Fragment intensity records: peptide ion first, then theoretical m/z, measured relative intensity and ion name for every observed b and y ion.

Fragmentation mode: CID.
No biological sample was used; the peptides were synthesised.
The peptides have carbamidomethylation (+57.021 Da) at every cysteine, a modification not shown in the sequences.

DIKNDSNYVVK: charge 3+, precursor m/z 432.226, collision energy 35
147.11,"0.06" (y1)
229.12,"0.25" (b2)
246.18,"0.10" (y2)
254.66,"0.05" (y4++)
293.65,"0.04" (b5++)
311.68,"0.07" (y5++)
337.16,"0.28" (b6++)
345.25,"0.25" (y3)
355.20,"0.03" (y6++)
357.21,"0.01" (b3)
394.18,"0.15" (b7++)
412.71,"0.03" (y7++)
469.73,"0.01" (y8++)
471.26,"0.02" (b4)
475.71,"0.17" (b8++)
508.31,"0.33" (y4)
525.25,"0.62" (b9++)
533.78,"1.00" (y9++)
574.78,"0.13" (b10++)
586.28,"0.10" (b5)
590.32,"0.01" (y10++)
622.36,"0.37" (y5)
673.32,"0.05" (b6)
709.39,"0.02" (y6)
787.36,"0.06" (b7)
950.42,"0.02" (b8)
1049.49,"0.02" (b9)

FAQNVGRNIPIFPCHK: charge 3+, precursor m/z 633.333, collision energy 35
344.67,"0.02" (y5++)
347.17,"0.02" (b3)
387.21,"0.02" (b7++)
401.21,"0.03" (y6++)
444.20,"0.25" (y3)
449.73,"0.36" (y7++)
461.21,"0.02" (b4)
500.77,"0.57" (b9++)
506.28,"0.01" (y8++)
541.26,"0.22" (y4)
549.30,"0.10" (b10++)
560.28,"0.14" (b5)
563.30,"0.02" (y9++)
605.84,"0.18" (b11++)
617.30,"0.10" (b6)
669.86,"0.28" (y11++)
679.37,"0.07" (b12++)
688.32,"0.16" (y5)
719.39,"0.07" (y12++)
773.41,"0.03" (b7)
776.41,"0.13" (y13++)
801.41,"0.09" (y6)
840.44,"0.09" (y14++)
875.96,"0.01" (y15++)
876.44,"0.10" (b15++)
887.45,"0.13" (b8)
898.46,"1.00" (y7)
1000.53,"0.33" (b9)

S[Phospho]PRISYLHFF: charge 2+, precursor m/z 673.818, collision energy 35
313.15,"0.08" (y2)
421.16,"0.01" (b3)
450.21,"0.07" (y3)
517.74,"0.29" (b8++)
534.24,"0.03" (b4)
541.79,"0.32" (y8++)
563.30,"0.02" (y4)
590.32,"1.00" (y9++)
591.28,"0.84" (b9++)
621.28,"0.03" (b5)
726.36,"0.02" (y5)
813.39,"0.04" (y6)
897.42,"0.07" (b7)
1034.48,"0.05" (b8)

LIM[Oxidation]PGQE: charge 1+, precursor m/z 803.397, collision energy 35
276.12,"0.02" (y2)
333.14,"0.02" (y3)
374.21,"0.04" (b3)
430.19,"1.00" (y4)
528.29,"0.02" (b5)
577.23,"0.24" (y5)
656.34,"0.20" (b6)

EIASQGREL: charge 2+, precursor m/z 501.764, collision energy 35
243.13,"0.33" (b2)
261.14,"0.13" (y2)
371.70,"0.13" (b7++)
380.70,"0.07" (y7++)
401.20,"0.93" (b4)
436.22,"1.00" (b8++)
437.24,"0.53" (y8++)
474.27,"0.13" (y4)
602.33,"0.47" (y5)
742.38,"0.13" (b7)
760.39,"0.27" (y7)
871.43,"0.67" (b8)
873.48,"0.07" (y8)

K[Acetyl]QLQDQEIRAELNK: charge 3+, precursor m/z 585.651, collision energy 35
187.62,"0.03" (y3++)
299.17,"0.16" (b2)
365.71,"0.01" (y6++)
374.24,"0.03" (y3)
412.26,"0.06" (b3)
422.26,"0.07" (y7++)
456.72,"0.05" (b7++)
486.78,"0.02" (y8++)
513.27,"0.08" (b8++)
540.31,"0.02" (b4)
550.81,"0.19" (y9++)
574.32,"0.63" (y5)
608.32,"0.12" (y10++)
626.84,"0.03" (b10++)
655.34,"0.07" (b5)
672.35,"0.18" (y11++)
691.36,"0.05" (b11++)
728.89,"1.00" (y12++)
730.42,"0.09" (y6)
747.90,"0.02" (b12++)
792.92,"0.10" (y13++)
804.92,"0.04" (b13++)
912.44,"0.02" (b7)

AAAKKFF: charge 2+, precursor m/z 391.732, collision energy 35
143.08,"0.25" (b2)
166.09,"0.43" (y1)
214.12,"0.04" (b3)
285.18,"0.02" (y4++)
309.19,"0.17" (b6++)
313.15,"0.19" (y2)
320.69,"1.00" (y5++)
342.21,"0.06" (b4)
356.21,"0.83" (y6++)
441.25,"0.15" (y3)
470.31,"0.17" (b5)
569.34,"0.24" (y4)
617.38,"0.35" (b6)
640.38,"0.73" (y5)
711.42,"0.05" (y6)

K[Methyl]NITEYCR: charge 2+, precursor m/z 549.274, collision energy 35
175.12,"0.07" (y1)
257.16,"0.08" (b2)
300.67,"0.01" (b5++)
335.15,"0.08" (y2)
364.66,"0.01" (y5++)
370.24,"0.14" (b3)
462.22,"0.03" (b7++)
471.29,"0.13" (b4)
478.22,"0.02" (y7++)
498.21,"0.72" (y3)
600.34,"0.40" (b5)
627.26,"0.31" (y4)
728.30,"1.00" (y5)
763.40,"0.21" (b6)
841.39,"0.81" (y6)
923.43,"0.17" (b7)
955.43,"0.96" (y7)

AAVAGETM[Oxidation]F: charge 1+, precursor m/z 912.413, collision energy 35
313.19,"0.07" (b4)
414.17,"0.28" (y3)
499.25,"0.18" (b6)
543.21,"0.08" (y4)
600.30,"0.64" (b7)
671.27,"1.00" (y6)
747.33,"0.90" (b8)
770.34,"0.44" (y7)
841.38,"0.02" (y8)

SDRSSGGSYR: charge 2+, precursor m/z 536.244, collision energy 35
175.12,"0.05" (y1)
338.18,"0.02" (y2)
359.17,"0.05" (b3)
367.66,"0.02" (b8++)
425.21,"0.01" (y3)
435.21,"1.00" (y8++)
482.24,"0.07" (y4)
590.25,"0.02" (b6)
626.29,"0.07" (y6)
713.32,"0.14" (y7)
734.31,"0.07" (b8)
869.42,"0.02" (y8)
897.37,"0.07" (b9)

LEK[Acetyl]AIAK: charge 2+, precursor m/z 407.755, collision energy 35
147.11,"0.04" (y1)
218.15,"0.10" (y2)
243.13,"0.31" (b2)
286.69,"0.01" (y5++)
331.23,"0.04" (y3)
351.21,"0.02" (y6++)
402.27,"0.14" (y4)
413.24,"0.04" (b3)
484.28,"0.06" (b4)
572.38,"1.00" (y5)
597.36,"0.06" (b5)
668.40,"0.08" (b6)
701.42,"0.22" (y6)

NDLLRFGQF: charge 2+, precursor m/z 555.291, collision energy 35
166.09,"0.09" (y1)
230.08,"0.26" (b2)
294.14,"0.10" (y2)
343.16,"0.91" (b3)
351.17,"0.07" (y3)
408.72,"0.01" (b7++)
440.76,"0.11" (y7++)
456.25,"0.45" (b4)
472.75,"0.93" (b8++)
498.23,"0.70" (y4)
612.35,"0.88" (b5)
654.34,"1.00" (y5)
759.41,"0.20" (b6)
767.42,"0.92" (y6)
816.44,"0.13" (b7)
880.50,"0.41" (y7)
944.49,"0.29" (b8)
995.53,"0.01" (y8)